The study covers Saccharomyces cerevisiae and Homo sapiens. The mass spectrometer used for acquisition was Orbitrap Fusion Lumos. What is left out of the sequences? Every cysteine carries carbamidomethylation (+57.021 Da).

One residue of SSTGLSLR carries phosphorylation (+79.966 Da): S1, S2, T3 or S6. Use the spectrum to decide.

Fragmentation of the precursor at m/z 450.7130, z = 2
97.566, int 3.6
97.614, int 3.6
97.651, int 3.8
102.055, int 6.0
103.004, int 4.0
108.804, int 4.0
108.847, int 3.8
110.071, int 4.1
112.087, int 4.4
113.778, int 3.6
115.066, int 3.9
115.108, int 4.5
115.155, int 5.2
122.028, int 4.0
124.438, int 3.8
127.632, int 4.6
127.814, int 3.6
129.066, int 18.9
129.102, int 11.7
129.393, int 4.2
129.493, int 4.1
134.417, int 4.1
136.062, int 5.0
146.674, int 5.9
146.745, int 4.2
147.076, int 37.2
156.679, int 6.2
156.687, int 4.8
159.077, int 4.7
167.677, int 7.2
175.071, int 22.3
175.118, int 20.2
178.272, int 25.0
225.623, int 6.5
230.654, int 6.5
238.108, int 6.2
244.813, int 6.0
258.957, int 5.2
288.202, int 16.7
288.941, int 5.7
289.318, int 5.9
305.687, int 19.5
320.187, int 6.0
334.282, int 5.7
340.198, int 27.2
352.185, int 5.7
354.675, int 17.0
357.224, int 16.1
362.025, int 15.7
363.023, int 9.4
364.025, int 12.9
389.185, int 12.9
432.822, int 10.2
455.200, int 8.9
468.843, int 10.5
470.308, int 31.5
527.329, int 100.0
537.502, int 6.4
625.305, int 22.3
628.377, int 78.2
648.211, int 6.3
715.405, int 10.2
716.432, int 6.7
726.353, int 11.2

For y3 at 455.200 and y5 at 625.305, S6 gives a match and placement on T3 gives none. For b2 at 175.071, y5 at 625.305 and y6 at 726.353, S6 gives a match and placement on S2 gives none. Agreement with b2 at 175.071, y5 at 625.305 and y6 at 726.353 is found for S6 but not for S1. site: S6 | peptide: SSTGLS(ph)LR.

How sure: 0.99
Annotated peaks: y1 = 175.12, y2 = 288.20, y3 = 455.20, y5 = 625.31, y6 = 726.35, b2 = 175.07, y3-H3PO4 = 357.22, y4-H3PO4 = 470.31, y5-H3PO4 = 527.33, y6-H3PO4 = 628.38, y6-H2O^2 = 354.68, y7-H3PO4 = 715.41, a2 = 147.08, int(TG) = 159.08, immonium R-NH3 = 112.09